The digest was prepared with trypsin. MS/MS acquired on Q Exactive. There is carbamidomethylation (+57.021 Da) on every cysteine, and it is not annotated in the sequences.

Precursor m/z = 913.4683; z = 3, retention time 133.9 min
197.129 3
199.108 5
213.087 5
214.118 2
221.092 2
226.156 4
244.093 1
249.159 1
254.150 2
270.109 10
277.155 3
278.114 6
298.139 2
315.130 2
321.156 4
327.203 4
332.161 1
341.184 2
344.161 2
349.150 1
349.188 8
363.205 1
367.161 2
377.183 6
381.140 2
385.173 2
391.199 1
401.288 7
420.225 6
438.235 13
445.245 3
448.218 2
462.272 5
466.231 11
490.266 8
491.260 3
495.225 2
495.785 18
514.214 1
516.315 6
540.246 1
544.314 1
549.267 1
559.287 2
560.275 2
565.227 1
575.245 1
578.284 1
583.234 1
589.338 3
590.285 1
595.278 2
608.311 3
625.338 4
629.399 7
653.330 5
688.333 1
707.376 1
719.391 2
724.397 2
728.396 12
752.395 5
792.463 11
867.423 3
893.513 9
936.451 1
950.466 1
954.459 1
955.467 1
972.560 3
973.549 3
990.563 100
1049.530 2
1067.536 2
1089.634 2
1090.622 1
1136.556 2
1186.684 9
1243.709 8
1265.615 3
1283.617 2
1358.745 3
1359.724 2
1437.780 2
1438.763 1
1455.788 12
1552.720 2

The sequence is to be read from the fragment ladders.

In neutral form, the 3+ precursor at m/z 913.4683 has a mass of 2737.383 Da.

y ladder, starting at 19.018 for water plus a proton, read from the C-terminus:
y 401.288: +382.270 = an unread stretch
y 516.315: +115.027 = D
y 629.399: +113.084 = L/I
y 792.463: +163.064 = Y
y 893.513: +101.050 = T
y 990.563: +97.050 = P
y 1089.634: +99.071 = V
y 1186.684: +97.050 = P
y 1243.709: +57.025 = G
y 1358.745: +115.036 = D
y 1455.788: +97.043 = P
From the last y ion up to MH+: 1282.60 = an unread stretch

Starting from a proton (1.007), the b series reads from the N-terminus:
b2 221.092: +220.085 = maybe G + Y; order not shown
b3 278.114: +57.022 = G
b4 377.183: +99.069 = V
b5 490.266: +113.083 = L/I
b6 653.330: +163.064 = Y
b7 752.395: +99.065 = V
b8 867.423: +115.028 = D
b9 954.459: +87.036 = S
b10 1067.536: +113.077 = L/I
b12 1283.617: +216.081 = maybe D + T, or E + S; order not shown
b 1552.720: +269.103 = an unread stretch

These steps get as far as <gap 220.085>GVLYVDSL<gap 216.081>PDGPVPTYLD<gap 382.270>, leaving the gaps open. L stands for leucine or isoleucine, which have the same mass.

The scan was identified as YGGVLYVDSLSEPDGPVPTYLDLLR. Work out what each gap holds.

The gap of 220.085 is YG, calculated 220.085.
The gap of 216.081 is SE, calculated 216.075.
The gap of 382.270 is LLR, calculated 382.269.
Its calculated mass is 2737.385 Da, and the precursor gives 2737.383.

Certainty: very strong
Fragment ions: 197.129 = int PV, 199.108 = int PT, 213.087 = int PD, 214.118 = int GGV, 221.092 = b2+, 249.159 = int LY-CO, 254.150 = int GPV, 270.109 = int PDG, 277.155 = int LY, 278.114 = b3+, 327.203 = int GGVL, 349.188 = a4+, 367.161 = int PDGP, 377.183 = b4+, 401.288 = y3+, 462.272 = a5+, 466.231 = int PDGPV, 490.266 = b5+, 495.785 = y8++, 516.315 = y4+, 590.285 = int PTYLD, 625.338 = a6+, 629.399 = y5+, 653.330 = b6+, 719.391 = y13-H2O++, 728.396 = y13++, 752.395 = b7+, 792.463 = y6+, 867.423 = b8+, 893.513 = y7+, 936.451 = b9-H2O+, 954.459 = b9+, 955.467 = b9+ 13C, 972.560 = y8-H2O+, 990.563 = y8+, 1049.530 = b10-H2O+, 1067.536 = b10+, 1089.634 = y9+, 1136.556 = b11-H2O+, 1186.684 = y10+, 1243.709 = y11+, 1265.615 = b12-H2O+, 1283.617 = b12+, 1358.745 = y12+, 1437.780 = y13-H2O+, 1438.763 = y13-NH3+, 1455.788 = y13+, 1552.720 = b15+